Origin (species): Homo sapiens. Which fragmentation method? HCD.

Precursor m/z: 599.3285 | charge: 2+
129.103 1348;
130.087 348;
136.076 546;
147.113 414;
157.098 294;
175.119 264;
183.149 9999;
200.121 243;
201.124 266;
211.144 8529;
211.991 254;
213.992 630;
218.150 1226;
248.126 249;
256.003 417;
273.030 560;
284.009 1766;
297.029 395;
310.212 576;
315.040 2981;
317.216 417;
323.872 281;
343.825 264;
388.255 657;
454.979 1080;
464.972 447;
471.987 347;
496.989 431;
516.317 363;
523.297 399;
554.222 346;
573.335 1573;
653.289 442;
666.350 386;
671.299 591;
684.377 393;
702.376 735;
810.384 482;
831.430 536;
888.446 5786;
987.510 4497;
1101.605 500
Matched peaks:
147.11	y1 +K
218.15	y2 +A
317.22	y3 +V
388.26	y4 +A
516.32	y6 +GA
573.34	y7 +G
702.38	y8 +E
831.43	y9 +E
888.45	y10 +G
987.51	y11 +V
211.14	b2 +PL
310.21	b3 +V
810.38	b9
129.10	y1-H2O
130.09	y1-NH3
201.12	y2-NH3
684.38	y8-H2O
183.15	a2
157.10	int. VG
Assignment: PLVGEEGGAAVAK (confident)
Modifications: none
Chemical formula: C52H88N14O18
Precursor mass error: +2.0 ppm
Explained intensity: 74%
Bond coverage: 10 of 12
Neutral mass: 1196.642 Da
Residues whose order the peaks leave open: P1-L2, G8-A9